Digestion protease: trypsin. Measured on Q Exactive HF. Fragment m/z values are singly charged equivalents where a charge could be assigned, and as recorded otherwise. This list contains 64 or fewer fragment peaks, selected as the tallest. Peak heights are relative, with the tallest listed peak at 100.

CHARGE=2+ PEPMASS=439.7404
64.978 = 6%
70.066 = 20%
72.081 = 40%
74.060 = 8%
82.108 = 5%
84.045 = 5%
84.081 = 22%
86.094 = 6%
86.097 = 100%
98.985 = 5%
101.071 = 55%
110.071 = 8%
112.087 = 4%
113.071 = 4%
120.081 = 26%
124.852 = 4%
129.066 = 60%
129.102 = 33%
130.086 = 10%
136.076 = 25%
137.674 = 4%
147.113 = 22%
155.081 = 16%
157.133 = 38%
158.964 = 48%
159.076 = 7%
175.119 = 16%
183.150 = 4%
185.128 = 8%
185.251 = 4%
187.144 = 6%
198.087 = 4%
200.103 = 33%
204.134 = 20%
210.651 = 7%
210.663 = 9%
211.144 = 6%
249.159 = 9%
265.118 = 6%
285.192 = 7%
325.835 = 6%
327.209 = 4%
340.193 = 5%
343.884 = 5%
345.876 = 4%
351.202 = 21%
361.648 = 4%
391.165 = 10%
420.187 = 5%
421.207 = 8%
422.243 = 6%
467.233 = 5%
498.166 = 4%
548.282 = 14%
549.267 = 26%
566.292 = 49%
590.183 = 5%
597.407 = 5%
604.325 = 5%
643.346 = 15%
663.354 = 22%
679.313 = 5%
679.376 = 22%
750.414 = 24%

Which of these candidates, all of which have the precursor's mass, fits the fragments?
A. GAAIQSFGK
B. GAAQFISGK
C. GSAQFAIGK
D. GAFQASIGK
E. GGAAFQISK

A, sequence GAAIQSFGK. Matches among the b and y ions: 9 for A, 7 for B, 2 for C, 4 for D and 1 for E.

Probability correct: 99%
Assigned peaks: immonium Q-17 = 84.045, immonium K-17 = 84.081, immonium L/I = 86.097, a2 = 101.071, immonium F = 120.081, b2 = 129.066, y1-18 = 129.102, y1-17 = 130.086, y1 = 147.113, int(AI-28) = 157.133, int(AI) = 185.128, b3 = 200.103, y2 = 204.134, y6(2+) = 340.193, y3 = 351.202, int(QSFG) = 420.187, y4-17 = 421.207, y5-18 = 548.282, y5-17 = 549.267, y5 = 566.292, y6 = 679.376, y7 = 750.414